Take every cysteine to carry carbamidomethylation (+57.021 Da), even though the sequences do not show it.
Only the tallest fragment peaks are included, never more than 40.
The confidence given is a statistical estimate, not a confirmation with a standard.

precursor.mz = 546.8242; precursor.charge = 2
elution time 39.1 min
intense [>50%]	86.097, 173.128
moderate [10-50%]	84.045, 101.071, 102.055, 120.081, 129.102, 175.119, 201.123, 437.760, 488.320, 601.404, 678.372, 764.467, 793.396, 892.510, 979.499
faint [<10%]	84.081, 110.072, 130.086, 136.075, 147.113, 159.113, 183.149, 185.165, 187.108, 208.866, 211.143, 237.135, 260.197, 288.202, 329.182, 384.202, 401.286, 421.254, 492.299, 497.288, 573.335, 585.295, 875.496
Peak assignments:
ion	m/z
imm(L/I)	86.097
a2	173.128
y6	764.467
b2	201.123
imm(Q)	101.071
y4	488.320
y1	175.119
y5	601.404
y7-H2O++	437.760
imm(Q-NH3)	84.045
imm(Y)	136.075
y7-NH3	875.496
b3	329.182
y2	288.202
y3	401.286
Rank 1: SLQYLSLLR
Confidence in the match: 0.99
Mods: none
Formula: C50H85N13O14
Precursor mass error: -0.0 ppm
Intensity explained: 59%
Bonds covered: 7 of 8
Neutral mass: 1091.634 Da

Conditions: The sample is from Pocillopora acuta. Recorded for this sample: material: whole larvae (pool of 10); time: planula larva. The peptides come from proteins digested with trypsin. MS/MS on Q Exactive HF, fragmentation by HCD.